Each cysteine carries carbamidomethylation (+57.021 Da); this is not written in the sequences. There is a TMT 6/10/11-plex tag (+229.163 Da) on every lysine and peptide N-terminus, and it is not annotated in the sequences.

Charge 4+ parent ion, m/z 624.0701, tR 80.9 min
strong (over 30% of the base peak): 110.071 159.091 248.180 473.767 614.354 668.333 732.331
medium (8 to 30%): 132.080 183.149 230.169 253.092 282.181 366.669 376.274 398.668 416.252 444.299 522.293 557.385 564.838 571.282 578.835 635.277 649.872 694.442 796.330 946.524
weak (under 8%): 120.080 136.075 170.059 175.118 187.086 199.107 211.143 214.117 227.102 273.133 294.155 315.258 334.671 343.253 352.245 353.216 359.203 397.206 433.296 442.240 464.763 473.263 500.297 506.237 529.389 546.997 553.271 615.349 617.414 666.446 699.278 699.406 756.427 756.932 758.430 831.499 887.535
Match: ITIHHDPIAAVNWPEM(+15.99)TM(+15.99)R
How sure: 99%
Chemical formula: C107[13C]4H174N29[15N]O31S2 | Matched intensity: 78% | Bonds covered: 15 of 18 | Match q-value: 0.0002 | Measured neutral mass: 2492.251 Da | Residues whose order the peaks leave open: E15-M18
Ion assignments:
m/z 110.071: immonium H
m/z 159.091: immonium W
m/z 175.118: y1
m/z 183.149: int(PI-CO)
m/z 199.107: int(PE-CO)
m/z 211.143: int(PI)
m/z 214.117: int(VN)
m/z 227.102: int(PE)
m/z 230.169: cleaved tag
m/z 253.092: int(HD)
m/z 282.181: int(PIA)
m/z 315.258: a1
m/z 343.253: b1
m/z 353.216: int(PIAA)
m/z 359.203: y3-CH4SO
m/z 366.669: y6-CH4SO^2
m/z 397.206: int(DPIA)
m/z 398.668: y6^2
m/z 416.252: b5^2
m/z 444.299: b2
m/z 464.763: b6-H2O^2
m/z 473.767: b6^2
m/z 506.237: y4-CH4SO
m/z 522.293: b7^2
m/z 529.389: a3
m/z 557.385: b3
m/z 578.835: b8^2
m/z 614.354: b9^2
m/z 635.277: y5-CH4SO
m/z 649.872: b10^2
m/z 666.446: a4
m/z 694.442: b4
m/z 699.278: y5
m/z 699.406: b11^2
m/z 732.331: y6-CH4SO
m/z 756.427: b12^2
m/z 756.932: b12^2 isotope
m/z 796.330: y6
m/z 831.499: b5
m/z 946.524: b6

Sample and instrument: Cleaved with trypsin.